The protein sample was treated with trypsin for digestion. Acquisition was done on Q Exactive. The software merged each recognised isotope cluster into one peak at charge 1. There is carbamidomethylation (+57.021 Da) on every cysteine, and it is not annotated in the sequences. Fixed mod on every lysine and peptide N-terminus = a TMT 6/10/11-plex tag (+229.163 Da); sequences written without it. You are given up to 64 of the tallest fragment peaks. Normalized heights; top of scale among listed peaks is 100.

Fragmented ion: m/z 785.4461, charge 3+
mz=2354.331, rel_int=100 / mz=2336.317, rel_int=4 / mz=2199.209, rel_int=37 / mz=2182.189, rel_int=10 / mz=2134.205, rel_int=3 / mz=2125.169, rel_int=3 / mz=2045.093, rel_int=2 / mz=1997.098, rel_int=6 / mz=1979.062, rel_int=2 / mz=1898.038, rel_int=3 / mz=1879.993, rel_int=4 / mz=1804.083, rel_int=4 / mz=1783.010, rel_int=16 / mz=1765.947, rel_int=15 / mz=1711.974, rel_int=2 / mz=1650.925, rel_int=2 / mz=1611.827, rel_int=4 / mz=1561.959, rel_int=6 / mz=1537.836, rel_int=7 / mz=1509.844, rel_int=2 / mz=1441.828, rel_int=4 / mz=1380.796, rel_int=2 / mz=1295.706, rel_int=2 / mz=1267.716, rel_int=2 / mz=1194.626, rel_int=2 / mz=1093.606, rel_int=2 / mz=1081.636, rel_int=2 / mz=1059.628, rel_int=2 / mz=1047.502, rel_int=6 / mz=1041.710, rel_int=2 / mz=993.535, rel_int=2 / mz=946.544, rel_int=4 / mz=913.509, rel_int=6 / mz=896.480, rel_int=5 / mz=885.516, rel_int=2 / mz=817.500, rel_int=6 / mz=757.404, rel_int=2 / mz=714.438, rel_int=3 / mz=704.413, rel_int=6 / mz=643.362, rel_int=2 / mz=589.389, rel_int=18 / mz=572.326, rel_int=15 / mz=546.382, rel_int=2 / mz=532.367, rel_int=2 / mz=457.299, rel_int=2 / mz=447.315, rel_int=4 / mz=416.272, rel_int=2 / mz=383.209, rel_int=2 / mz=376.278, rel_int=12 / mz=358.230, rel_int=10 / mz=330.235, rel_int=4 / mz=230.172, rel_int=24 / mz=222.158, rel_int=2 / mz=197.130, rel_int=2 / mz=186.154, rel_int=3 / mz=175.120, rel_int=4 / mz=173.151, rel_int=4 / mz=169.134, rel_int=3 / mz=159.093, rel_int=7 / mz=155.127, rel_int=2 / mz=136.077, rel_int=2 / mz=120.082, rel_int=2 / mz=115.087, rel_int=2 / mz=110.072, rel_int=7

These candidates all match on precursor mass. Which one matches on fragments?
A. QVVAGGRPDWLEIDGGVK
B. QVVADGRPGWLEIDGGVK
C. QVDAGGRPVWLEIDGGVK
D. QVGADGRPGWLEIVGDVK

C, that is, QVDAGGRPVWLEIDGGVK.

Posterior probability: 99%
Matched peaks:
precursor 2354.33
whole tag 230.17
y4 589.39
y15 1783.01
b14 1765.95
b3 572.33
y1 376.28
b1 358.23
b12 1537.84
imm W 159.09
y17 1997.10
b7 913.51
y6 817.50
y5 704.41
b7-NH3 896.48
a1 330.24
y7 946.54
b16 1879.99
y11 1441.83
y16 1898.04
y8 1059.63
b8-NH3 993.54
a7 885.52
b2 457.30
a12 1509.84
b17 1979.06
b4 643.36
b6 757.40
a10 1267.72
y3 532.37
internal-PVW 383.21
y14 1711.97
b13 1650.93
b10 1295.71